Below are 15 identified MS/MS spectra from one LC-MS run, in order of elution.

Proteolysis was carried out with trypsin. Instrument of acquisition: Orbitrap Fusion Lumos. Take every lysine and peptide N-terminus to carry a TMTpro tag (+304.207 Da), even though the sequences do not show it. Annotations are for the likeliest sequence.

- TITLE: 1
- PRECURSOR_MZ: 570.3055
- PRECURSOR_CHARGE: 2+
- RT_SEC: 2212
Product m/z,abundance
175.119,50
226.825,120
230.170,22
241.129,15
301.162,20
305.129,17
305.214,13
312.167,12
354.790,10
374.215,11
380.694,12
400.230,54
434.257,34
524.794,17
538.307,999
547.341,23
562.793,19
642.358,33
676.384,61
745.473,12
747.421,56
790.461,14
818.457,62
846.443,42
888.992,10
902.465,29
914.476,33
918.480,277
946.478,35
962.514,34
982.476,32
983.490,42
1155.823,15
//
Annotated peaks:
y(1) +R	175.119
b(1) +E	434.257
b(2) +L	547.341
b(3) +E	676.384
b(4) +A	747.421
b(5) +A	818.457
y(2)-NH3	305.129
y(4)-CH4SO	400.230
y(6)-CH4SO	642.358
a(5)	790.461
p-CH4SO 2+	538.307
intact tag	305.214
Best candidate: ELEAAM[Oxidation]R (confidence 90%)

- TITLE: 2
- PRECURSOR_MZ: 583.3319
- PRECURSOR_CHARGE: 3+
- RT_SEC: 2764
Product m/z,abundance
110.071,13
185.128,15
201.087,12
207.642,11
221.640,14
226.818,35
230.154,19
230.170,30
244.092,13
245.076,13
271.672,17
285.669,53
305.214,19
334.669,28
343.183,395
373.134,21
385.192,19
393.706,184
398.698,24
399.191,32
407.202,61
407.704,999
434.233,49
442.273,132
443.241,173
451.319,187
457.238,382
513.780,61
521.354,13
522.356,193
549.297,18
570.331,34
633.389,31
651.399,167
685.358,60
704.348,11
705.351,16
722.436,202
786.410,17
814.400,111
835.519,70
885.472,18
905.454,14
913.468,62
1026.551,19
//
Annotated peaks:
y(1) +K	451.319
y(2) +A	522.356
y(3) +E	651.399
y(4) +A	722.436
y(5) +L	835.519
b(1) +H	442.273
b(1) 2+	221.640
b(2) +Q	570.331
b(2) 2+	285.669
b(3) +D	685.358
b(3) 2+	343.183
b(4) +E	814.400
b(4) 2+	407.704
b(5) +V	913.468
b(5) 2+	457.238
b(6) +L	1026.551
b(6) 2+	513.780
b(7) 2+ +A	549.297
y(3)-H2O	633.389
b(3)-NH3 2+	334.669
b(4)-H2O 2+	398.698
b(4)-NH3 2+	399.191
a(4)	786.410
a(5)	885.472
int(LA)	185.128
int(AE)	201.087
int(QD)	244.092
int(DE)	245.076
int(QDE)	373.134
imm(H)	110.071
intact tag	305.214
Best candidate: HQDEVLAEAK (confidence 99%)

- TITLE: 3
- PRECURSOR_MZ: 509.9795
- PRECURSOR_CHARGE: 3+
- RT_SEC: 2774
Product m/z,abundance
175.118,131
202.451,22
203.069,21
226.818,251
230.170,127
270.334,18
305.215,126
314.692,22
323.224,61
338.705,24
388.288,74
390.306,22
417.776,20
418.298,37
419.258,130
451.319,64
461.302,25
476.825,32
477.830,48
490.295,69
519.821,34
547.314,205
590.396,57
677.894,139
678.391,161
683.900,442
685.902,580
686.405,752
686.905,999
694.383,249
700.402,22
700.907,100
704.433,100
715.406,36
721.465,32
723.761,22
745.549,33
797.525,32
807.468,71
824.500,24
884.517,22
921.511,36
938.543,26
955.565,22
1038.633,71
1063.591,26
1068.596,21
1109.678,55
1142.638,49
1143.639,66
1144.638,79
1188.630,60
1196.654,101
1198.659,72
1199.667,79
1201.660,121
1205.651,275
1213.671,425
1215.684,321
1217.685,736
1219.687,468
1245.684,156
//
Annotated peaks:
y(1) +R	175.118
y(3) +NK	721.465
y(4) 2+ +I	417.776
y(6) +GF	1038.633
y(6) 2+	519.821
y(7) +A	1109.678
b(1) +N	419.258
b(2) +A	490.295
b(3) +G	547.314
b(4) +F	694.383
b(5) +I	807.468
b(6) +N	921.511
y(2)-NH3	590.396
y(3)-NH3	704.433
intact tag	305.215
Best candidate: NAGFINKR (confidence 90%)

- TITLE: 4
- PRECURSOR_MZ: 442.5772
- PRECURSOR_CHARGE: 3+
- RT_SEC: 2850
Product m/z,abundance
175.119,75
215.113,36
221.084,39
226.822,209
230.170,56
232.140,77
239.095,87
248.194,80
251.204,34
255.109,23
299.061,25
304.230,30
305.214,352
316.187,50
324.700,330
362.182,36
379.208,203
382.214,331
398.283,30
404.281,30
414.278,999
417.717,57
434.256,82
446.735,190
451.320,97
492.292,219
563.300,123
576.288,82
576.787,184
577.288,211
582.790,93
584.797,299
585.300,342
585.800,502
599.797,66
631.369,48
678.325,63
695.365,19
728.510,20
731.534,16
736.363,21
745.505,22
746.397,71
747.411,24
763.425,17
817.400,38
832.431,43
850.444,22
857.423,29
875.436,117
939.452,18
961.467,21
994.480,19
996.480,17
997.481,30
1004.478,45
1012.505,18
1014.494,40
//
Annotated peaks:
y(1) +R	175.119
y(2) +G	232.140
y(3) +F	379.208
y(4) +L	492.292
y(5) 2+ +R	324.700
y(6) +D	763.425
y(6) 2+	382.214
y(7) 2+ +E	446.735
b(1) +E	434.256
b(2) +E	563.300
b(3) +D	678.325
b(4) 2+ +R	417.717
y(2)-NH3	215.113
y(3)-NH3	362.182
y(5)-NH3	631.369
y(5)-NH3 2+	316.187
y(6)-NH3	746.397
y(7)-NH3	875.436
b(4)-NH3	817.400
intact tag	305.214
Best candidate: EEDRLFGR (confidence 99%)

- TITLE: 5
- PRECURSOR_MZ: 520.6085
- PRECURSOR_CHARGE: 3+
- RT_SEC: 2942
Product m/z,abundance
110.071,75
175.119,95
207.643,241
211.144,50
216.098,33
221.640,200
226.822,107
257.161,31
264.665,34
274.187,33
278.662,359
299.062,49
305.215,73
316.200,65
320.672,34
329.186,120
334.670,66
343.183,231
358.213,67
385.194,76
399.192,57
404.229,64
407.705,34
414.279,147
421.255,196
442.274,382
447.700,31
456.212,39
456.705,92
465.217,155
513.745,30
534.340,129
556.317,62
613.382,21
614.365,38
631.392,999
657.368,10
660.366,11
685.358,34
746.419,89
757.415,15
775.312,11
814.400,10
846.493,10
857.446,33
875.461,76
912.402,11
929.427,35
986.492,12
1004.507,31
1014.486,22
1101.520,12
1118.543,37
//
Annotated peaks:
y(1) +R	175.119
y(2) +V	274.187
y(3) +F	421.255
y(4) +I	534.340
y(5) +P	631.392
y(5) 2+	316.200
y(6) +D	746.419
y(7) +E	875.461
y(8) +E	1004.507
y(9) +N	1118.543
b(1) +H	442.274
b(1) 2+	221.640
b(2) +N	556.317
b(2) 2+	278.662
b(3) +E	685.358
b(3) 2+	343.183
b(4) +E	814.400
b(4) 2+	407.705
b(5) +D	929.427
b(5) 2+	465.217
b(6) 2+ +P	513.745
y(2)-NH3	257.161
y(3)-NH3	404.229
y(5)-NH3	614.365
y(7)-H2O	857.446
y(8)-H2O	986.492
y(9)-NH3	1101.520
b(3)-NH3 2+	334.670
b(4)-NH3 2+	399.192
b(5)-NH3	912.402
b(5)-H2O 2+	456.212
b(5)-NH3 2+	456.705
a(1)	414.279
a(3)	657.368
int(PI)	211.144
int(PIF)	358.213
imm(H)	110.071
intact tag	305.215
Best candidate: HNEEDPIFVR (confidence 99%)

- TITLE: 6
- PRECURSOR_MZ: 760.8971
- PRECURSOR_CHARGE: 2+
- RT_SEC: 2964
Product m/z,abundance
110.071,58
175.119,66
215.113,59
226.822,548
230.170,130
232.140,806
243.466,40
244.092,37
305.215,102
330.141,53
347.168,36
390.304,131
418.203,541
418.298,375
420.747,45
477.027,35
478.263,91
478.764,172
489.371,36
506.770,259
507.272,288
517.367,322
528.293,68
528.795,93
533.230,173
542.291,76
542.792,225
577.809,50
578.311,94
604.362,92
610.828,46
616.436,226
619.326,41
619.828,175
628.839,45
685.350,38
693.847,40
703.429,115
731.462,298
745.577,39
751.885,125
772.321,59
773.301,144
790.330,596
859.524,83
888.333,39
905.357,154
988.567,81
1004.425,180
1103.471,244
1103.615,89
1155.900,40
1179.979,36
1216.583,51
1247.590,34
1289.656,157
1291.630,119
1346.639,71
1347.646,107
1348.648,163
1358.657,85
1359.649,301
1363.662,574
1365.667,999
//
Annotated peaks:
y(1) +R	175.119
y(2) +G	232.140
y(3) +D	347.168
y(4) +A	418.203
y(5) +D	533.230
y(7) +QE	790.330
y(8) +D	905.357
y(9) +V	1004.425
b(1) +L	418.298
b(2) +V	517.367
b(3) +V	616.436
b(4) +D	731.462
b(5) +Q	859.524
b(6) +E	988.567
b(9) +DAD	1289.656
y(2)-NH3	215.113
y(3)-NH3	330.141
y(7)-H2O	772.321
y(7)-NH3	773.301
y(8)-NH3	888.333
a(1)	390.304
a(2)	489.371
p-H2O 2+	751.885
int(DQ)	244.092
intact tag	305.215
Best candidate: LVVDQEDADGR (confidence 99%)

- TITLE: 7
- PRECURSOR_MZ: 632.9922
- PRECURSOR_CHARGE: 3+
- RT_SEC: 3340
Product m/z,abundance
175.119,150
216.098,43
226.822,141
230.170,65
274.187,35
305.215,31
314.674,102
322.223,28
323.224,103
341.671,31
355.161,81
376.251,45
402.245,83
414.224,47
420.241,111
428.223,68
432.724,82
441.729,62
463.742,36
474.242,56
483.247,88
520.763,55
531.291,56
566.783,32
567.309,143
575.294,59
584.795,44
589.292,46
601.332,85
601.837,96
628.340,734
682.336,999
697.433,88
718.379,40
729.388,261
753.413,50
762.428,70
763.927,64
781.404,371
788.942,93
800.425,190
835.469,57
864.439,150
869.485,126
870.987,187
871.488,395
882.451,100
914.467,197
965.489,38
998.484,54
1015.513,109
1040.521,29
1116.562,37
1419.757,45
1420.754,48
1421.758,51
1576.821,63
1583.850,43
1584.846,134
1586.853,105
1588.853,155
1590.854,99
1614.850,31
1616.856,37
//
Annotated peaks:
y(1) +R	175.119
y(2) +V	274.187
y(3) +Q	402.245
y(4) +E	531.291
y(5) +P	628.340
y(5) 2+	314.674
y(6) +T	729.388
y(7) +A	800.425
y(8) +N	914.467
y(9) +T	1015.513
y(10) +T	1116.562
b(1) +D	420.241
b(2) +F	567.309
b(3) +D	682.336
b(4) +V	781.404
b(5) +T	882.451
y(9)-NH3	998.484
b(5)-H2O	864.439
b(6)-H2O	965.489
a(4)	753.413
int(TN)	216.098
int(PEQ)	355.161
intact tag	305.215
Best candidate: DFDVTTNATPEQVR (confidence 99%)

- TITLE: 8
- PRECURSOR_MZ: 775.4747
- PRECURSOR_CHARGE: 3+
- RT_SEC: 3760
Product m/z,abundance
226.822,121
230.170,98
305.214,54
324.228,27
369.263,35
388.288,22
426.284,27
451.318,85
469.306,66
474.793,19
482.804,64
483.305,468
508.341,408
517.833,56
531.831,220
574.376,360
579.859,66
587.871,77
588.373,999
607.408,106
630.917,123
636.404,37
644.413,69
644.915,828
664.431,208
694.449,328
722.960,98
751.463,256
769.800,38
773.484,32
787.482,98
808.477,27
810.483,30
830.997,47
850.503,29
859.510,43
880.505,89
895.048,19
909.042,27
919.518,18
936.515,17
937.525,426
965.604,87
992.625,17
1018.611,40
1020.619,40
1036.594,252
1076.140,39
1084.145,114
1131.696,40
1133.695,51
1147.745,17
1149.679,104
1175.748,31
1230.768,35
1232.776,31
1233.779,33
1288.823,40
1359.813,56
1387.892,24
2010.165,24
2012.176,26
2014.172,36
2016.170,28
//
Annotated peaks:
y(1) +K	451.318
y(2) +G	508.341
y(3) +V	607.408
y(4) +G	664.431
y(5) +S	751.463
y(6) +E	880.505
y(7) +G	937.525
y(8) +V	1036.594
y(9) +L	1149.679
y(11) +PL	1359.813
b(1) 2+ +K	369.263
b(2) 2+ +N	426.284
b(3) +N	965.604
b(3) 2+	483.305
b(4) 2+ +P	531.831
b(5) +L	1175.748
b(5) 2+	588.373
b(6) +L	1288.823
b(6) 2+	644.915
b(7) +V	1387.892
b(7) 2+	694.449
b(8) 2+ +G	722.960
b(9) 2+ +E	787.482
b(10) 2+ +S	830.997
b(11) 2+ +G	859.510
b(12) 2+ +V	909.042
y(7)-H2O	919.518
b(3)-NH3 2+	474.793
b(5)-NH3 2+	579.859
b(6)-NH3 2+	636.404
b(11)-H2O 2+	850.503
a(5)	1147.745
p-NH3 3+	769.800
int(PLL)	324.228
intact tag	305.214
Best candidate: KNNPLLVGESGVGK (confidence 99%)

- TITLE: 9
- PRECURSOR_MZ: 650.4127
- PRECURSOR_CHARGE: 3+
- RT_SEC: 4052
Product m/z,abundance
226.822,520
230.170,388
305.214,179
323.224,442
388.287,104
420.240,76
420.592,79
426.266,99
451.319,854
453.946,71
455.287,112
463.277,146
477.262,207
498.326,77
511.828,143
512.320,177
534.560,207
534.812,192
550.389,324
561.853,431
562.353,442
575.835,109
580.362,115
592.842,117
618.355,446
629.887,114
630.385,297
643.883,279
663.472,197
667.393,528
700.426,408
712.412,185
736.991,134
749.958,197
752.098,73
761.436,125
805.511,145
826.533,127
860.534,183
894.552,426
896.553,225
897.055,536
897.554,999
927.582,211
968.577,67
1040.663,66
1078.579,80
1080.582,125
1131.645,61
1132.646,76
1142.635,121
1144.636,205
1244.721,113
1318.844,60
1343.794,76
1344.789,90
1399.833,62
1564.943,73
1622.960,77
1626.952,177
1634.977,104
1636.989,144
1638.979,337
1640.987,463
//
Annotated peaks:
y(1) +K	451.319
y(2) +V	550.389
y(3) +L	663.472
y(4) +Y	826.533
y(5) +T	927.582
y(6) +I	1040.663
y(7) 2+ +K	736.991
b(2) +GD	477.262
b(3) 2+ +K	455.287
b(4) 2+ +I	511.828
b(5) 2+ +T	562.353
b(6) 2+ +Y	643.883
b(7) +L	1399.833
b(7) 2+	700.426
b(8) 2+ +V	749.958
y(6)-NH3 2+	512.320
intact tag	305.214
Best candidate: GDKITYLVK (confidence 99%)

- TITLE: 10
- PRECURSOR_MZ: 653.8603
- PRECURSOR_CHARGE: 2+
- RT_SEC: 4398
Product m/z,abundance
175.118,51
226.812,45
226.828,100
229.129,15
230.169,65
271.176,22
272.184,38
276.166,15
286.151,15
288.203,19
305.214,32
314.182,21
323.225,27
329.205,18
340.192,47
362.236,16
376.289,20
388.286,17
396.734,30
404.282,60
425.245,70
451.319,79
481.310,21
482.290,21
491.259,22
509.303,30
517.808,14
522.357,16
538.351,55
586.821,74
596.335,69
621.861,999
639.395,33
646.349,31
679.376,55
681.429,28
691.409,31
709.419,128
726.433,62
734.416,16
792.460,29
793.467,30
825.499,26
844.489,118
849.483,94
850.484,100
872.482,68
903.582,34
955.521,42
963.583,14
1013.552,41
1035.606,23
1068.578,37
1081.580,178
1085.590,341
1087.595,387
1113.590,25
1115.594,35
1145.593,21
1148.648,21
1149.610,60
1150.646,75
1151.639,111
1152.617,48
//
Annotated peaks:
y(1) +R	175.118
y(2) +L	288.203
b(1) +G	362.236
b(2) +F	509.303
b(3) +S	596.335
b(4) +L	709.419
b(5) +Y	872.482
y(2)-NH3	271.176
y(6)-CH4SO	734.416
b(4)-H2O	691.409
b(6)-CH4SO	955.521
a(2)	481.310
a(4)	681.429
a(5)	844.489
p-CH4SO 2+	621.861
intact tag	305.214
Best candidate: GFSLYM[Oxidation]LR (confidence 90%)

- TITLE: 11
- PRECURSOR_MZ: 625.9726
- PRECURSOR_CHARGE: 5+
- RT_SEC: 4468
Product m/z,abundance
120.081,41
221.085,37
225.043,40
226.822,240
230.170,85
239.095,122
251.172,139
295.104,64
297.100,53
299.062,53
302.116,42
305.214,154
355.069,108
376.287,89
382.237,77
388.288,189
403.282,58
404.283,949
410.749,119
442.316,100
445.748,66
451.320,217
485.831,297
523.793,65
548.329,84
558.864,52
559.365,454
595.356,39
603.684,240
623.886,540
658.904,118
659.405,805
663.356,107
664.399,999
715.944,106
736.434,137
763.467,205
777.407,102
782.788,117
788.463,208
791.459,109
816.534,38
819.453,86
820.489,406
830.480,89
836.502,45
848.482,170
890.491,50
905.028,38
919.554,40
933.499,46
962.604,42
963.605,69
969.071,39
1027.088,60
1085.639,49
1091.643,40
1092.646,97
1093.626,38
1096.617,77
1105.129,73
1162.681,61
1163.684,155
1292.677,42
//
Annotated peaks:
y(1) +K	451.320
y(2) 2+ +K	442.316
y(3) 2+ +S	485.831
y(4) 2+ +F	559.365
y(5) 2+ +E	623.886
y(6) 2+ +A	659.405
y(7) 2+ +L	715.944
y(9) 2+ +DN	830.480
y(11) 3+ +DK	736.434
y(13) 3+ +GV	788.463
b(1) +V	404.283
b(3) +PY	664.399
b(4) +V	763.467
b(5) +G	820.489
b(6) +V	919.554
b(9) 2+ +DKD	791.459
b(10) 2+ +N	848.482
b(11) 2+ +L	905.028
a(1)	376.287
int(DKDN)	777.407
imm(F)	120.081
intact tag	305.214
Best candidate: VPYVGVDKDNLAEFSKK (confidence 99%)

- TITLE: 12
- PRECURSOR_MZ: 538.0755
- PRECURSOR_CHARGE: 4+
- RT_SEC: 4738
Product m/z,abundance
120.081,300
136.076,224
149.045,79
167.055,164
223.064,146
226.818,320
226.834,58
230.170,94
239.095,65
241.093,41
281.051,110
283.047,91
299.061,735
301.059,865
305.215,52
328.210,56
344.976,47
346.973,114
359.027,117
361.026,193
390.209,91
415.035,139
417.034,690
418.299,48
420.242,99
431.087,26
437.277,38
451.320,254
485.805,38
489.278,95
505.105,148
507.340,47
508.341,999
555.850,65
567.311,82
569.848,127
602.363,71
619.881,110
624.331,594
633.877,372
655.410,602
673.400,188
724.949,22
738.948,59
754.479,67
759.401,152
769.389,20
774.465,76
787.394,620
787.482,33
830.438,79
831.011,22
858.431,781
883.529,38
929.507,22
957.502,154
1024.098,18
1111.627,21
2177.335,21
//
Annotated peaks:
y(4)	390.209
y(5) +V	489.278
y(6) +L	602.363
y(7) +A	673.400
y(9) +PL	883.529
b(5) 2+	437.277
b(6) 2+ +P	485.805
b(8) 2+ +PA	569.848
b(9) 2+ +Q	633.877
b(11) 2+ +PL	738.948
b(12) 2+ +A	774.465
b(13) 2+ +L	831.011
intact tag	305.215
Best candidate: ALDIRPPAQPLALVSGAR (confidence 90%)
Apparently also in the isolation window: DFGYAVFGK, charge 3, m/z 537.97; its peaks: y(1) 451.320, y(2) 508.341, b(2) 567.311, b(3) 624.331, y(3) 655.410, y(4) 754.479, b(4) 787.394, b(5) 858.431, b(6) 957.502

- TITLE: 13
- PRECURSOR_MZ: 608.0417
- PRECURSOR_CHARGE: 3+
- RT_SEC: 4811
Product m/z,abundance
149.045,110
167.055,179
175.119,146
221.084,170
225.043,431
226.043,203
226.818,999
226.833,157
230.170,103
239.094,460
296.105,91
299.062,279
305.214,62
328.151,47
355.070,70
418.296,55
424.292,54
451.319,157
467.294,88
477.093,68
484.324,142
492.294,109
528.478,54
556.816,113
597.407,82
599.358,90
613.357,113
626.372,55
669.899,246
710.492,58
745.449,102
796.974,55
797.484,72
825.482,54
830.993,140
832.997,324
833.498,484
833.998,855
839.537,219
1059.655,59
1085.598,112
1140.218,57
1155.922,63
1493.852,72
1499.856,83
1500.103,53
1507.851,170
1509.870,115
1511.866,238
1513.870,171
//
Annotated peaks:
y(1) +R	175.119
y(4) +PLV	484.324
y(5) +L	597.407
y(6) +L	710.492
y(7) +E	839.537
y(9) +MD	1085.598
b(3) 2+ +KMD	492.294
b(4) 2+ +E	556.816
b(5) 2+ +L	613.357
b(6) 2+ +L	669.899
y(4)-NH3	467.294
intact tag	305.214
Best candidate: KMDELLPLVR (confidence 99%)

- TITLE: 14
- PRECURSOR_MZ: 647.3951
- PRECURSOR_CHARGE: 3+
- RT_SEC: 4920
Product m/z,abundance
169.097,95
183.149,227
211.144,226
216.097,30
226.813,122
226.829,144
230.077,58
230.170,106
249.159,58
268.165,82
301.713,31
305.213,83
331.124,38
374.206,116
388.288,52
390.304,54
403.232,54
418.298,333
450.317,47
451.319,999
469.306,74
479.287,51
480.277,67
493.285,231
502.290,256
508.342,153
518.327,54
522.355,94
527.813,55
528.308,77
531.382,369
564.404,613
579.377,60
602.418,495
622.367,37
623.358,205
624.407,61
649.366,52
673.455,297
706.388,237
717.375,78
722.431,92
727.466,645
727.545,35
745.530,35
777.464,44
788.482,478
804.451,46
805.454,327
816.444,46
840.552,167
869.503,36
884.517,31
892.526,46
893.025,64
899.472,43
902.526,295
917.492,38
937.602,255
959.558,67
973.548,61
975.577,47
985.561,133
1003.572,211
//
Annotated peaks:
y(1) +K	451.319
y(2) +I	564.404
y(3) +Y	727.466
y(4) +L	840.552
y(5) +P	937.602
y(5) 2+	469.306
b(1) +I	418.298
b(2) +L	531.382
b(3) +A	602.418
b(4) +A	673.455
b(5) +D	788.482
b(6) +N	902.526
b(7) +T	1003.572
b(6)-H2O	884.517
b(7)-H2O	985.561
a(1)	390.304
a(7)	975.577
int(PL-CO)	183.149
int(PL)	211.144
int(NT)	216.097
int(DN)	230.077
int(DNT)	331.124
int(PLY)	374.206
intact tag	305.213
Best candidate: ILAADNTPLYIK (confidence 99%)

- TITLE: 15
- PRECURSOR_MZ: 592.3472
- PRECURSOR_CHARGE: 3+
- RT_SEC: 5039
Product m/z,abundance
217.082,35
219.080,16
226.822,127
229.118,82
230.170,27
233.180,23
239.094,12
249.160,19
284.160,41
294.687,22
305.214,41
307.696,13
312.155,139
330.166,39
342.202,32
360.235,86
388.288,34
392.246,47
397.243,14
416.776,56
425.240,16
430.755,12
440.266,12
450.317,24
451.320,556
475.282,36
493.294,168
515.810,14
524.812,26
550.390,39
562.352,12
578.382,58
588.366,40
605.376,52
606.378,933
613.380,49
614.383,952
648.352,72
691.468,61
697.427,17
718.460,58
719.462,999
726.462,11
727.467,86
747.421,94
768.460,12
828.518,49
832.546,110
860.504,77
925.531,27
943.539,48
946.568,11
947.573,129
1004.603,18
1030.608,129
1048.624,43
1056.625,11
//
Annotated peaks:
y(1) +K	451.320
y(2) +V	550.390
y(3) +M[Oxidation]	697.427
y(4) +A	768.460
b(3) +VED	648.352
b(4) +V	747.421
b(5) +L	860.504
intact tag	305.214
Best candidate: VEDVLFAM[Oxidation]VK (confidence 90%)
Apparently also in the isolation window: STLIIDTLYK, charge 3, m/z 592.36; its peaks: b(2) 493.294, b(3) 606.378, y(2) 614.383, b(4) 719.462, y(3) 727.467, y(4) 828.518, b(5) 832.546, y(5) 943.539, b(6) 947.573, b(7) 1048.624, y(6) 1056.625